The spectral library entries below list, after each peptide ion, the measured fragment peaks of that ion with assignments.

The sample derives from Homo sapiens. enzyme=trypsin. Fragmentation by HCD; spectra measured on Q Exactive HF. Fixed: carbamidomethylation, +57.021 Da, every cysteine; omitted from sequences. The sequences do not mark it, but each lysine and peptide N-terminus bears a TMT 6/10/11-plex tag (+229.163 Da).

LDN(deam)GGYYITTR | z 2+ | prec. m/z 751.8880
- 110.072; 14%
- 112.087; 5% immonium R-NH3
- 115.087; 4%
- 116.071; 5%
- 120.081; 3%
- 136.076; 65% immonium Y
- 144.077; 4%
- 158.092; 13% y1-NH3
- 173.149; 6%
- 175.108; 5% TT-CO internal
- 175.119; 34% y1
- 176.160; 4%
- 185.127; 5%
- 186.153; 6%
- 188.160; 7%
- 188.166; 5%
- 203.102; 5% TT internal
- 208.092; 6%
- 230.170; 100% cleaved tag
- 230.176; 26%
- 249.160; 4%
- 259.140; 8% y2-NH3
- 276.166; 7% y2
- 278.113; 10% GGY internal
- 315.259; 13% a1
- 342.177; 3%
- 343.254; 17% b1
- 360.187; 7% y3-NH3
- 365.145; 4%
- 376.275; 11%
- 377.214; 4% y3
- 384.296; 4%
- 413.181; 9%
- 441.176; 10% GGYY internal
- 458.281; 37% b2
- 473.255; 18%
- 473.328; 10%
- 474.245; 6%
- 476.291; 27%
- 501.323; 7%
- 560.360; 10%
- 573.308; 58% b3
- 586.340; 7%
- 653.361; 3% y5
- 687.351; 19% b5
- 699.423; 3%
- 706.334; 4%
- 822.419; 14% a6
- 850.414; 34% b6
- 886.441; 10%
- 912.457; 5% y8-H2O
- 913.441; 4% y8-NH3
- 930.467; 74% y8
- 943.493; 8%
- 956.446; 7%
- 985.482; 8% a7
- 999.489; 10%
- 1013.477; 19% b7
- 1027.483; 5% y9-H2O
- 1028.469; 6% y9-NH3
- 1045.494; 23% y9
- 1160.521; 7% y10
- 1344.643; 9%
- 1347.650; 5%
How sure: very high